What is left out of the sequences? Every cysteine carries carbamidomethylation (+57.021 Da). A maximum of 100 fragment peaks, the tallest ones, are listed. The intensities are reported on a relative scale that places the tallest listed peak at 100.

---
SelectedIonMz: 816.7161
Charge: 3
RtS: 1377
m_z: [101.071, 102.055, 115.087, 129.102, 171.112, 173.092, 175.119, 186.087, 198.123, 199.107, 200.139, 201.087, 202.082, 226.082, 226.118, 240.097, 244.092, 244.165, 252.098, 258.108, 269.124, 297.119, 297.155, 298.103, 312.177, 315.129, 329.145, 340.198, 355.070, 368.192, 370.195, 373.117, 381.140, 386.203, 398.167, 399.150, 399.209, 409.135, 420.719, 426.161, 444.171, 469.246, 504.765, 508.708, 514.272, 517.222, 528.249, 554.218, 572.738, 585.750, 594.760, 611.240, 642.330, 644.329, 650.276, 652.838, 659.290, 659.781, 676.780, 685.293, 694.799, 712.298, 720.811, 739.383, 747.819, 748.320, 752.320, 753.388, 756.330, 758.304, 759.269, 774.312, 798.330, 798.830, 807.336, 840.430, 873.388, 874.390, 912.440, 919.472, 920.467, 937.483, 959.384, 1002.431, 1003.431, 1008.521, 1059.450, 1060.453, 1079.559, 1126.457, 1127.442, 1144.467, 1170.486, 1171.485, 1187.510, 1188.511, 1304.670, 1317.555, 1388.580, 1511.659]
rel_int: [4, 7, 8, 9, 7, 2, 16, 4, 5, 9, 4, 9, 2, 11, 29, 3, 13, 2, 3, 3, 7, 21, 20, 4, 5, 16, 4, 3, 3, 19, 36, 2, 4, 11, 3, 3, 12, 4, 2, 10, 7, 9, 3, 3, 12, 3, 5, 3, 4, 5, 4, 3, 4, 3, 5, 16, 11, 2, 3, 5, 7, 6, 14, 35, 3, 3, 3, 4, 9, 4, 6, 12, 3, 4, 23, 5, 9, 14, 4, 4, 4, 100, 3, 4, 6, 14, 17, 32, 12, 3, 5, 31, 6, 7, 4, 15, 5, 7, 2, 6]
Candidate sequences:
  AKADPDCSNGQPQAAPTPGAPQNR | confident, 99%
Modifications: only the fixed ones
Chemical formula: C99H158N34O37S
Source protein: Splicing factor YJU2 (YJU2, Q9BW85)
Position in protein: 269-292
Organism: Homo sapiens
Residues the ladder does not order: A1-K2, A3-D4, P5-N9, P12-Q13, G19-A20, P21-N23
Interpreted peaks: Imm-Q 101.07, internal PT-CO 171.11, y(1) 175.12, internal GQ 186.09, internal QP-CO 198.12, internal PT 199.11, b(2) 200.14, internal SN 202.08, internal QP 226.12, internal PQA 297.16, b(4)-H2O 368.19, y(7)++ 370.20, internal PDC 373.12, b(4) 386.20, internal ADPD 399.15, y(8)++ 420.72, y(9)++ 469.25, y(10)++ 504.77, b(10)++ 508.71, y(4) 514.27, b(11)++ 572.74, y(6) 642.33, y(13)-NH3++ 644.33, y(13)++ 652.84, b(13)-NH3++ 676.78, b(13)++ 685.29, b(14)-NH3++ 712.30, b(14)++ 720.81, y(7) 739.38, b(15)-NH3++ 747.82, b(15)-NH3++ M+1 748.32, b(15)++ 756.33, y(8) 840.43, y(9)-H2O 919.47, y(9)-H2O M+1 920.47, y(9) 937.48, b(9) 959.38, y(10) 1008.52, y(11) 1079.56, b(11)-H2O 1126.46, b(11)-NH3 1127.44, b(11) 1144.47, y(13) 1304.67, b(15) 1511.66
Looks chimeric with: ENAEQGEVDMESHR, charge 2, m/z 815.84; its peaks: b(2) 244.09, y(2) 312.18, b(3) 315.13, y(3) 399.21, b(4) 444.17, y(4) 528.25, y(5) 659.29, y(7) 873.39, y(8) 1002.43, y(9) 1059.45, y(10) 1187.51

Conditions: Taxonomy: Homo sapiens. Sample details: method: strong cation exchange fractionation; extract: strong cation exchange peptide fraction; fraction: SCX fraction 3. The protease here was trypsin. These are HCD spectra.